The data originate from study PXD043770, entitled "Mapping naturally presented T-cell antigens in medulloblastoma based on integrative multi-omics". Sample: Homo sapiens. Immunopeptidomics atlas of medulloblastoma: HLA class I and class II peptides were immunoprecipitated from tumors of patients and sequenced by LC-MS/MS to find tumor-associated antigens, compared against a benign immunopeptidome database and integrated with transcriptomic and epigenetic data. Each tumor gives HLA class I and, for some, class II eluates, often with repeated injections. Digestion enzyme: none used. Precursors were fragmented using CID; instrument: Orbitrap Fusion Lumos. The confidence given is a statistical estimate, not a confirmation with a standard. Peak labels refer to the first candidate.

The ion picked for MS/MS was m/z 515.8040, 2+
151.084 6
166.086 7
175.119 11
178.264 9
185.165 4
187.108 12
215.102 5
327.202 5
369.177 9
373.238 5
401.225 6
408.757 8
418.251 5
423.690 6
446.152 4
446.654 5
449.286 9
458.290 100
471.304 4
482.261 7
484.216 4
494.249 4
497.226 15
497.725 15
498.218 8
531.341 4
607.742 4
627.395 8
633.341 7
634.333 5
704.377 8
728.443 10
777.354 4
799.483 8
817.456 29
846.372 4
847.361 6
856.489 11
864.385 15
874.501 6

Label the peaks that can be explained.
y8++ = 458.290, a2+ = 187.108, b8+ = 856.489, y1+ = 175.119, y6-NH3+ = 728.443, y8-H2O++ = 449.286, b4-H2O+ = 369.177, y5-NH3+ = 627.395, y7-NH3+ = 799.483, y7++ = 408.757, b5-H2O+ = 482.261, y3-NH3+ = 401.225, b2+ = 215.102, y3+ = 418.251, y6++ = 373.238, y4+ = 531.341

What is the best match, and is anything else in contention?
1) DVATILSRR (99%)

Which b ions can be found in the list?
b2 and b8.

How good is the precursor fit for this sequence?
The error is +0.3 ppm, given a calculated m/z of 515.8038.

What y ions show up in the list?
y1, y3, y4, y6, y7 and y8.

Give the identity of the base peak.
Ion y8++ is the peak at m/z 458.290: the last 8 residues (VATILSRR), charge 2+.